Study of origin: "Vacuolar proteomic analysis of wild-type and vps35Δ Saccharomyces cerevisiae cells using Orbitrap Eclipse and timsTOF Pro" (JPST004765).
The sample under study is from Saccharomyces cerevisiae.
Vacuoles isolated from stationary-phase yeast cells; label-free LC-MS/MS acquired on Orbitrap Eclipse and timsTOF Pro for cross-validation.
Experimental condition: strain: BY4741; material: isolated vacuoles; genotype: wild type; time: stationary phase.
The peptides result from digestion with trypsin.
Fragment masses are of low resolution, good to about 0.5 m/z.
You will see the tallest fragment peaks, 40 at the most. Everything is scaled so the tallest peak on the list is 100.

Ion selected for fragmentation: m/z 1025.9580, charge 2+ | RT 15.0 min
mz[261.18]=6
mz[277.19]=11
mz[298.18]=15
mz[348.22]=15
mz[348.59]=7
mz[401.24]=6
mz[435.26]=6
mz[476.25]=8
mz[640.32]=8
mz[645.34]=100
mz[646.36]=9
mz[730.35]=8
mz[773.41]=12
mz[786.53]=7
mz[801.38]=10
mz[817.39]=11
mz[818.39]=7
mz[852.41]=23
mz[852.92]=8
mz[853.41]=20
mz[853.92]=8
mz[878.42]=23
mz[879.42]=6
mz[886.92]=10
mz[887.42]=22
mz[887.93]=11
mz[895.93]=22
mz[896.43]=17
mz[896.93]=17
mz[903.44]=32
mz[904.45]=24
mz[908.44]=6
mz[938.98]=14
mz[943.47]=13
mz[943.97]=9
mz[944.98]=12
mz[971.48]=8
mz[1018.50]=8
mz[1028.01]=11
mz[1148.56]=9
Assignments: 645.34 y_6 | 903.44 b_8 | 852.41 b_15++ | 895.93 b_16++ | 348.22 y_3 | 773.41 y_7 | 277.19 b_2 | 887.93 y_16++ | 646.36 y_6 isotope | 1148.56 y_10 | 435.26 a_4 | 261.18 y_2 | 401.24 y_4-H2O
Match: IYDAGHM[Oxidation]VPYDQPEASLE
Chance of being right: 90%
Could also be: n/a
Modifications: oxidation on M7
Molecular formula: C90H131N21O32S
Error: +1.2 ppm
Share of listed intensity explained: 45%
Bonds covered: 6 of 17
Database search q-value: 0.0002
From protein: Vacuolar serine-type carboxypeptidase ATG42 (ATG42, P38109)
Protein positions: 469-486
Observed mass: 2049.901 Da
Termini: one end was not made by the enzyme
Residues whose order the peaks leave open: I1-Y2, D3-V8, P9-D11, P13-A15, L17-E18